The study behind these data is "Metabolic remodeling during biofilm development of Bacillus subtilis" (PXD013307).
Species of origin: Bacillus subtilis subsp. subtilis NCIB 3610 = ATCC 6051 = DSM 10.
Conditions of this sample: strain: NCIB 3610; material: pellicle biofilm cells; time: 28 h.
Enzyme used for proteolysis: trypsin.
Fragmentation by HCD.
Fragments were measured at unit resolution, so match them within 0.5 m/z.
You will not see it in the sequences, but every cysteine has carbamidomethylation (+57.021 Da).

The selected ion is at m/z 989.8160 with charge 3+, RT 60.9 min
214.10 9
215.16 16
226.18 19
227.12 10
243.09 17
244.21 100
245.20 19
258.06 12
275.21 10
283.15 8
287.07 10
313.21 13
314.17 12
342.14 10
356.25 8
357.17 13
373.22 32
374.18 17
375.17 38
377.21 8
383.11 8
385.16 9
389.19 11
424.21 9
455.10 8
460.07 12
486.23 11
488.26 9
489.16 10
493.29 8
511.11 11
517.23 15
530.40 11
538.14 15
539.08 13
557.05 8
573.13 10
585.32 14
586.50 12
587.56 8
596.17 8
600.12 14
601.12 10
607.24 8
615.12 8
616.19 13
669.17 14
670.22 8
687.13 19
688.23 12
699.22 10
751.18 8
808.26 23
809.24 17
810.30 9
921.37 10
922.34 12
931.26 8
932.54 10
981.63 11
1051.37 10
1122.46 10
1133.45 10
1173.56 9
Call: EIAQSASPFQLVNCVSDAELGNVYMPK
Estimated probability: 90%
Modified residues: only the fixed ones
Elemental formula: C129H203N33O43S2
Monoisotopic mass: 2966.4154 Da
Explained intensity: 34%
Taxon: Bacillus subtilis
Observed mass: 2966.426 Da
Order not shown by the fragments: E1-I2, A3-A6, P8-F9, Q10-E19, N22-V23, P26-K27
Identified fragments:
mz,ion
243.09,b2
244.21,y2
357.17,y3-H2O
375.17,y3
424.21,b4-H2O
511.11,b5-H2O
538.14,y4
600.12,b6
669.17,b7-H2O
687.13,b7
751.18,y6
808.26,y7
921.37,y8
931.26,b9